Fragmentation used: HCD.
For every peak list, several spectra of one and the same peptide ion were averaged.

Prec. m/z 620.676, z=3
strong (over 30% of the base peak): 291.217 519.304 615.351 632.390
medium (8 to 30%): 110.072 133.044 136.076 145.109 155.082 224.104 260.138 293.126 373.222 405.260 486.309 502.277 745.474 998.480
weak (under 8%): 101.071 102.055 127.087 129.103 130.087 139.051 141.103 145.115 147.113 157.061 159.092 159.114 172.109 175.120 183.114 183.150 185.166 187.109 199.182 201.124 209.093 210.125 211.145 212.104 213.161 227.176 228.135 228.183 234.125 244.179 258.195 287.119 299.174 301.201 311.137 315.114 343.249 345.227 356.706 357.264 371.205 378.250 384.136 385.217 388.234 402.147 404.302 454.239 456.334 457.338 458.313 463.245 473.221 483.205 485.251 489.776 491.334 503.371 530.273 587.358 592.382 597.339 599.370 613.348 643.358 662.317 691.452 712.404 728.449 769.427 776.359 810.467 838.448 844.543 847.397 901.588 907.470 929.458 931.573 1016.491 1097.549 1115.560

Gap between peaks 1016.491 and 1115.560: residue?
Difference 99.069, in line with valine (V) (residue mass 99.068).

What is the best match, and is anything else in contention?
[+144.1021]-DLLEPGC[+57.0215]SVLLNNK[+144.1021]
Confidence: almost certain, 99%

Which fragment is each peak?
615.351 [b4]; 519.304 [y3]; 291.217 [y1]; 632.390 [y4]; 486.309 [b3]; 405.260 [y2]; 745.474 [y5]; 373.222 [b2]; 145.109 [cleaved tag]; 502.277 [y3-17]; 133.044 [Imm-C(cam)]; 260.138 [b1]; 155.082 [internal-PG]; 998.480 [b8-18]; 769.427 [b6]; 199.182 [internal-LL-28]; 458.313 [a3]; 388.234 [y2-17]; 315.114 [internal-PGC[+57.0215]]; 728.449 [y5-17]; 587.358 [a4]; 1016.491 [b8]; 159.114 [internal-SV-28]; 102.055 [Imm-E]; 227.176 [internal-LL]; 187.109 [internal-SV]; 345.227 [a2]; 127.087 [internal-PG-28]; 844.543 [y6]; 228.135 [internal-LN]; 402.147 [internal-PGC[+57.0215]S]; 185.166 [internal-VL-28]; 931.573 [y7]; 1097.549 [b9-18]; 1115.560 [b9]; 929.458 [b7]; 597.339 [b4-18]; 213.161 [internal-VL]; 712.404 [b5]